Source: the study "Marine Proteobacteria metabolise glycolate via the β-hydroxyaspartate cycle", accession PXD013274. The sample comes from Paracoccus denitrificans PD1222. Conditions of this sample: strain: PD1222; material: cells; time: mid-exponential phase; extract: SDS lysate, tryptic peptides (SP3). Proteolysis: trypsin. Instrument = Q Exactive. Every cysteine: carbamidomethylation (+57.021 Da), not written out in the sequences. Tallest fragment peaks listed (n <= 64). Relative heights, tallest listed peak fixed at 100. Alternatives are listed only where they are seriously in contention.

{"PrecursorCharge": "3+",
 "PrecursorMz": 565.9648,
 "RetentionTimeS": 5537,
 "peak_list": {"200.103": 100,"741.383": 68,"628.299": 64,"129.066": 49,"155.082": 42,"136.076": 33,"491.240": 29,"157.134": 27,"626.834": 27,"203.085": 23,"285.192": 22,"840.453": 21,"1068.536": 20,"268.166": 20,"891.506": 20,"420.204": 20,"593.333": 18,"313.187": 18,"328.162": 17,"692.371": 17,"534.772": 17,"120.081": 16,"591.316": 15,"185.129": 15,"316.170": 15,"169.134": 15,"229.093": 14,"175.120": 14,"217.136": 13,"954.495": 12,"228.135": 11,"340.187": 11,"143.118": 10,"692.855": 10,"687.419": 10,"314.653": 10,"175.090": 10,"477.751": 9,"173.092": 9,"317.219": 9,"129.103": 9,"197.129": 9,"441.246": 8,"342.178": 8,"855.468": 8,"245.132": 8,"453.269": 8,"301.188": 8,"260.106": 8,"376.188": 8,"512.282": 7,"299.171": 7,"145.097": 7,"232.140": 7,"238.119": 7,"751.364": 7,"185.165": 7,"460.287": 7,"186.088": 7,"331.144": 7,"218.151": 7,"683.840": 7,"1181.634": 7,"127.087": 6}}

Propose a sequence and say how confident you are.
#1 GAALMALNNVIHAGMGR: 99%

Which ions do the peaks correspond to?
129.066 = b(2)+; 157.134 = internal AL-CO; 175.090 = internal MA-CO; 175.120 = y(1)+; 185.129 = internal AL; 200.103 = b(3)+; 203.085 = internal MA; 217.136 = internal LM-CO; 228.135 = internal LN; 229.093 = internal NN; 232.140 = y(2)+; 245.132 = internal LM; 260.106 = internal AGM; 285.192 = a(4)+; 299.171 = internal ALN; 313.187 = b(4)+; 314.653 = y(6)++; 316.170 = internal ALM; 328.162 = internal NNV; 342.178 = internal LNN; 420.204 = y(4)+; 441.246 = internal LNNV; 477.751 = y(9)++; 491.240 = y(5)+; 534.772 = y(10)++; 591.316 = y(11)++; 626.834 = y(12)++; 628.299 = y(6)+; 683.840 = y(13)-NH3++; 741.383 = y(7)+; 840.453 = y(8)+; 954.495 = y(9)+; 1068.536 = y(10)+

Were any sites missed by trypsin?
Zero.

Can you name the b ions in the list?
b2, b3 and b4.

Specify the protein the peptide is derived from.
3-methylmercaptopropionyl-CoA ligase (Pden_1108, A1B122), residues 212 to 228.